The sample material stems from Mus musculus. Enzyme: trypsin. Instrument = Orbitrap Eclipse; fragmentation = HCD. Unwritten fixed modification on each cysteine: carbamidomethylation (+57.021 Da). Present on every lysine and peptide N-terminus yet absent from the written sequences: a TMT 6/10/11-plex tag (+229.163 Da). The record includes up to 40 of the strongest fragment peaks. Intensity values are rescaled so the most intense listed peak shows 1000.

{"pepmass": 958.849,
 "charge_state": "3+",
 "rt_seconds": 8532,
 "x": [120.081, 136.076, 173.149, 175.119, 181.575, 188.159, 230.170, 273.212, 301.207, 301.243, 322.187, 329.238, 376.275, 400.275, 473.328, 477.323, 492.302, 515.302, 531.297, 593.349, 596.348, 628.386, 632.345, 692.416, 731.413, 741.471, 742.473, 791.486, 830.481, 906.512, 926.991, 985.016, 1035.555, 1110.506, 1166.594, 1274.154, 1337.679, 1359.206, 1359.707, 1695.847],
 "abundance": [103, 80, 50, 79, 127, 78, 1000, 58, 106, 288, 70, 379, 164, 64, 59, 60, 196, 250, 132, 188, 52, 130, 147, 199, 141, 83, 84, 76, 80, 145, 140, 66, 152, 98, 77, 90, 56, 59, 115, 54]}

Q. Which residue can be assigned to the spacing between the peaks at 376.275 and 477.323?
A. Gap of 101.048 observed, consistent with residue mass 101.048 for threonine (T).

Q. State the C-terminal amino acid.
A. The residue is lysine (K).

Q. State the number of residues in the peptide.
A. 21 amino acid residues.

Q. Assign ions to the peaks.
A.
mz,ion
120.081,imm F
136.076,imm Y
230.170,intact tag
301.243,a1
329.238,b1
376.275,y1
477.323,y2
492.302,b2
531.297,y7-NH3^2
593.349,b3
596.348,y8^2
692.416,b4
791.486,b5
906.512,b6
985.016,y15^2
1035.555,b7
1166.594,b8

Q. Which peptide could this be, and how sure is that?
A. VYTVVDEMFLAGEIRETSQTK [0.99]

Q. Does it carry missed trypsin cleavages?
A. 1 altogether: after R15.

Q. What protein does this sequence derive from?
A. AP-2 complex subunit sigma (Ap2s1, P62743), residues 110 to 130.